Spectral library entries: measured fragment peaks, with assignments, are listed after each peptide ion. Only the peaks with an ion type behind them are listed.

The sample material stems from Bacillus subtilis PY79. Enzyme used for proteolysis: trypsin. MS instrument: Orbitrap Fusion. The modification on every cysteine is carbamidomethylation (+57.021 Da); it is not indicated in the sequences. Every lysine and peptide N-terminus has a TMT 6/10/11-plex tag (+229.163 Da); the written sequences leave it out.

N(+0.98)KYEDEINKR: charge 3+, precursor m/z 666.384
175.119 236 y1
230.171 742 whole tag
345.198 594 b1
515.352 51 y2-NH3
532.379 243 y2
629.395 77 y3-NH3
733.384 48 b8²⁺
759.505 252 y4
765.400 125 internal KYED
870.537 52 y5-H2O
871.522 74 y5-NH3
888.549 749 y5
994.564 69 b4
1003.574 196 y6
1109.591 458 b5
1238.635 142 b6
1295.680 66 y8
1465.757 64 b8
1635.914 136 y9-NH3
1652.942 999 y9
Confidence in the match: high, 99%

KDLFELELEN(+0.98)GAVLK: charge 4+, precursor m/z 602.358
102.055 36 E immonium
120.081 50 F immonium
230.171 279 whole tag
243.134 30 internal EL
244.093 27 internal N(+0.98)GA
376.277 588 y1
408.275 33 b3²⁺
489.362 422 y2
588.431 111 y3
659.468 27 y4
702.458 120 b2
716.491 24 y5
831.516 39 y6
934.622 41 a4
962.611 103 b4
1091.653 522 b5
1176.743 67 a6
1204.739 355 b6
1305.785 139 a7
1315.767 26 y10
1333.781 999 b7
1418.872 25 a8
1428.846 23 b8-H2O
1446.865 275 b8
1547.910 24 a9
1557.899 24 b9-H2O
1575.913 232 b9
1690.937 47 b10
1719.969 26 a11
1747.960 91 b11
1818.997 23 b12
Confidence in the match: high, 99%

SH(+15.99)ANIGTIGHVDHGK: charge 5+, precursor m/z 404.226
110.071 999 H immonium
167.093 133 internal GH-CO
195.088 368 internal GH
209.140 113 internal HV-CO
225.099 82 internal H(+15.99)A
230.171 631 whole tag
235.632 118 b2²⁺
237.135 57 internal HV
294.157 83 internal GHV
308.173 83 internal IGH
317.203 82 b1
352.162 96 internal HVD
376.277 610 y1
409.184 119 internal GHVD
433.298 853 y2
442.261 292 a2
470.257 133 b2
541.296 121 b3
570.358 678 y3
655.339 476 b4
667.374 95 y4-H2O
685.385 486 y4
766.444 104 y5-H2O
784.454 269 y5
825.447 131 b6
921.519 103 y6
978.532 207 y7
Confidence in the match: fairly high, 90%

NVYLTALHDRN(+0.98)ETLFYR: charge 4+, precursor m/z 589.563
110.071 163 H immonium
120.081 95 F immonium
136.076 681 Y immonium
158.093 35 y1-NH3
175.119 175 y1
230.171 135 whole tag
251.151 30 internal LH
253.094 42 internal HD
316.219 35 a1
321.156 90 y2-NH3
338.183 37 y2
344.214 410 b1
415.288 277 a2
443.283 999 b2
468.226 47 y3-NH3
485.252 92 y3
578.352 93 a3
598.337 60 y4
606.347 733 b3
691.436 30 a4
699.385 101 y5
719.432 215 b4
802.469 92 b5-H2O
809.906 32 y13-H2O²⁺
820.480 110 b5
828.428 146 y6
891.518 39 b6
943.454 113 y7
1082.530 74 y8-NH3
1099.556 316 y8
1197.557 181 y9-NH3
1214.584 190 y9
1334.623 183 y10-NH3
1351.643 591 y10
1464.728 368 y11
1518.742 35 y12-NH3
1535.765 469 y12
1636.812 759 y13
1731.876 52 y14-H2O
1749.898 243 y14
Confidence in the match: high, 99%